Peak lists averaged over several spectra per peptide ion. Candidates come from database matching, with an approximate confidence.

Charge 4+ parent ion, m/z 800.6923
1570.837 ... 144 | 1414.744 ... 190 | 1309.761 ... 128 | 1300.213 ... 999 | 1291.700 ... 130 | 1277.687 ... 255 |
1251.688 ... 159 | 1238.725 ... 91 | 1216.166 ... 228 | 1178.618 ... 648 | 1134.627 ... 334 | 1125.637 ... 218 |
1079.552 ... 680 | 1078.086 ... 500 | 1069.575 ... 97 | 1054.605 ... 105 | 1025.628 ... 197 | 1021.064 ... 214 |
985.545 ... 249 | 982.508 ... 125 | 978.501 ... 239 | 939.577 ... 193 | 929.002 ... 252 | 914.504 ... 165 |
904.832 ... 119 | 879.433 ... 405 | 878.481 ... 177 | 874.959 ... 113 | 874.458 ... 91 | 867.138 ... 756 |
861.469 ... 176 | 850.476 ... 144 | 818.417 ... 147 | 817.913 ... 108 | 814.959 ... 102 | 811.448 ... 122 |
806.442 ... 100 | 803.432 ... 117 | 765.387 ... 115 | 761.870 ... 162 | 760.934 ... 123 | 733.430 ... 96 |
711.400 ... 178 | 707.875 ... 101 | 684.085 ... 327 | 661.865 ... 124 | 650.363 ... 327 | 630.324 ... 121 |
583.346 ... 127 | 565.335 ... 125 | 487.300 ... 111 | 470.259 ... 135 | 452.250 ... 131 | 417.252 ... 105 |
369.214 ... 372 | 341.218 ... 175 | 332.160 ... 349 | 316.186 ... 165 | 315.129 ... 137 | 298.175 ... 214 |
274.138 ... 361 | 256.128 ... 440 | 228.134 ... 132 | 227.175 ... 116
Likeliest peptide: TLTATLPAYLNALTGKGVHVVTVNDYLAQR [almost certain]
Matched intensity: 71% | Bond coverage: 21 of 29 | Protein match: Protein translocase subunit SecA (secA, P10408) | Location: 109-138 | Species: Escherichia coli | Residues the ladder does not order: T1-T3, A4-T5, G15-K16, G17-V18, L27-R30
Labelled peaks:
1570.837 ... 144 = y14 | 1414.744 ... 190 = y12 | 1309.761 ... 128 = unknown | 1300.213 ... 999 = y24^2 | 1291.700 ... 130 = y24-NH3^2 | 1277.687 ... 255 = y11 |
1251.688 ... 159 = y23^2 | 1238.725 ... 91 = unknown | 1216.166 ... 228 = y22^2 | 1178.618 ... 648 = y10 | 1134.627 ... 334 = y21^2 | 1125.637 ... 218 = unknown |
1079.552 ... 680 = y9 | 1078.086 ... 500 = y20^2 | 1069.575 ... 97 = y20-NH3^2 | 1054.605 ... 105 = unknown | 1025.628 ... 197 = unknown | 1021.064 ... 214 = y19^2 |
985.545 ... 249 = y18^2 | 982.508 ... 125 = unknown | 978.501 ... 239 = y8 | 939.577 ... 193 = unknown | 929.002 ... 252 = y17^2 | 914.504 ... 165 = b9-H2O |
904.832 ... 119 = y25^3 | 879.433 ... 405 = y7 | 878.481 ... 177 = y16^2 | 874.959 ... 113 = unknown | 874.458 ... 91 = unknown | 867.138 ... 756 = y24^3 |
861.469 ... 176 = unknown | 850.476 ... 144 = unknown | 818.417 ... 147 = unknown | 817.913 ... 108 = unknown | 814.959 ... 102 = unknown | 811.448 ... 122 = unknown |
806.442 ... 100 = unknown | 803.432 ... 117 = unknown | 765.387 ... 115 = y6 | 761.870 ... 162 = unknown | 760.934 ... 123 = unknown | 733.430 ... 96 = unknown |
711.400 ... 178 = unknown | 707.875 ... 101 = y12^2 | 684.085 ... 327 = unknown | 661.865 ... 124 = unknown | 650.363 ... 327 = y5 | 630.324 ... 121 = internal PAYLNA |
583.346 ... 127 = b6-H2O | 565.335 ... 125 = unknown | 487.300 ... 111 = y4 | 470.259 ... 135 = b5-H2O | 452.250 ... 131 = unknown | 417.252 ... 105 = unknown |
369.214 ... 372 = b4-H2O | 341.218 ... 175 = unknown | 332.160 ... 349 = internal PAY | 316.186 ... 165 = b3 | 315.129 ... 137 = unknown | 298.175 ... 214 = b3-H2O |
274.138 ... 361 = internal TAT | 256.128 ... 440 = internal TAT-H2O | 228.134 ... 132 = internal LN | 227.175 ... 116 = unknown

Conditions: The sample was prepared from Escherichia coli. Fragmentation was carried out by HCD.